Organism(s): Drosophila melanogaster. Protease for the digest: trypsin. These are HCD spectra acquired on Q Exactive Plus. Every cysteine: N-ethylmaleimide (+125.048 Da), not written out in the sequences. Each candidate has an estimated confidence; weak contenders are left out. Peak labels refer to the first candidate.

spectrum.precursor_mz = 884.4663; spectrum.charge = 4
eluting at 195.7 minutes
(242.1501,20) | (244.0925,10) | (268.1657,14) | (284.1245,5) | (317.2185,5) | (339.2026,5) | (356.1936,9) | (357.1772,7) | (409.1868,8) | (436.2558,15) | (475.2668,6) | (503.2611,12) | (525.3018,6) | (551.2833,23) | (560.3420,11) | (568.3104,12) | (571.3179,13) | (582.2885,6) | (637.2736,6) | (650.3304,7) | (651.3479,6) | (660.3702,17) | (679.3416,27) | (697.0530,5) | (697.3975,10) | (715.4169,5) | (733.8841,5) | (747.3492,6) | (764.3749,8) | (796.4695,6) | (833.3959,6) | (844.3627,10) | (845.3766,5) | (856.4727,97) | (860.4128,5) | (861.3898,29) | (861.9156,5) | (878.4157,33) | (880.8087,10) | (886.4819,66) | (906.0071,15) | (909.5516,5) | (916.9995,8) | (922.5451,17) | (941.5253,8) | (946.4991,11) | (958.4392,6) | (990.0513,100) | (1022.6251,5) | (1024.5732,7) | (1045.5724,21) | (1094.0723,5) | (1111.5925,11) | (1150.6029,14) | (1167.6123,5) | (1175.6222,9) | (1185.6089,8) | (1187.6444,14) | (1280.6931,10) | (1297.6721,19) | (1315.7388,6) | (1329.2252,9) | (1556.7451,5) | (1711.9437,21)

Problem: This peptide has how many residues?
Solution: 32 residues in total.

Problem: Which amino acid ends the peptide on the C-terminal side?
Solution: K, lysine.

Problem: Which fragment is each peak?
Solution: 242.1501 (b2); 244.0925 (int. QD); 268.1657 (int. PAV); 284.1245 (int. PGE); 317.2185 (y3); 339.2026 (int. PLQ); 356.1936 (b3); 357.1772 (int. LQD); 409.1868 (int. NFF); 436.2558 (int. PPLQ); 475.2668 (a4); 503.2611 (b4); 525.3018 (int. PGELK); 551.2833 (int. PPLQD); 560.3420 (y6); 571.3179 (y16+++); 582.2885 (int. PLQDQ); 650.3304 (b5); 660.3702 (y19+++); 679.3416 (int. PPLQDQ); 697.3975 (y7); 747.3492 (b6-NH3); 764.3749 (b6); 796.4695 (y8); 856.4727 (y16++); 860.4128 (b7-H2O); 861.3898 (b7-NH3); 878.4157 (b7); 886.4819 (y25+++); 906.0071 (y17++); 909.5516 (y9); 941.5253 (y18++); 958.4392 (b8-NH3); 990.0513 (y19++); 1024.5732 (y10); 1045.5724 (y20-NH3++); 1111.5925 (y21++); 1175.6222 (y22++); 1185.6089 (b10); 1187.6444 (y11); 1280.6931 (y24++); 1315.7388 (y12); 1329.2252 (y25++); 1556.7451 (b13); 1711.9437 (y16)

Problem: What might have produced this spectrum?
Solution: IQNFFNNPPLQDQPAVPGELKYDIVHSGVAVK
Probability correct: 99%

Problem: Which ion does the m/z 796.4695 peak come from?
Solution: What appears at m/z 796.4695 is y8, namely the last 8 residues (VHSGVAVK), charge 1+.

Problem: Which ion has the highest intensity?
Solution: mz=990.0513; ion=y19++; description=the last 19 residues (PAVPGELKYDIVHSGVAVK), charge 2+

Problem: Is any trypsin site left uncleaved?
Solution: 1, located after K21.

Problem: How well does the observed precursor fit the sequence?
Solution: That is an error of +1.5 ppm, since the calculated m/z is 884.4650.